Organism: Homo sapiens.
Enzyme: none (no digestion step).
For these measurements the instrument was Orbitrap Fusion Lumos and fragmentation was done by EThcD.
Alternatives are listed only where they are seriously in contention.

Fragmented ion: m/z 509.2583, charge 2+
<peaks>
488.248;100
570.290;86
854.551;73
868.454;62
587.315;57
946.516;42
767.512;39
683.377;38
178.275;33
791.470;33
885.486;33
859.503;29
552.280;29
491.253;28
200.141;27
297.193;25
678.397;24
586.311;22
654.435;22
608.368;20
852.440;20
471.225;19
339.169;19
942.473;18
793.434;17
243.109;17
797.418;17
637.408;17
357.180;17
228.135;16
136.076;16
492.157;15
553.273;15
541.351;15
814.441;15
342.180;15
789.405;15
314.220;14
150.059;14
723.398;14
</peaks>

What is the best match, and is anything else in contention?
EVQNVINAM
Match probability: 90%

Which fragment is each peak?
y1	150.059
y7	789.405
b3	357.180
b4	471.225
b5	570.290
b6	683.377
b7	797.418
b8	868.454
c4	488.248
c5	587.315
c7	814.441
c8	885.486
b3-H2O	339.169
b5-H2O	552.280
c5-H	586.311
int. VQ-CO	200.141
int. VQ	228.135
int. QN	243.109
int. VQN	342.180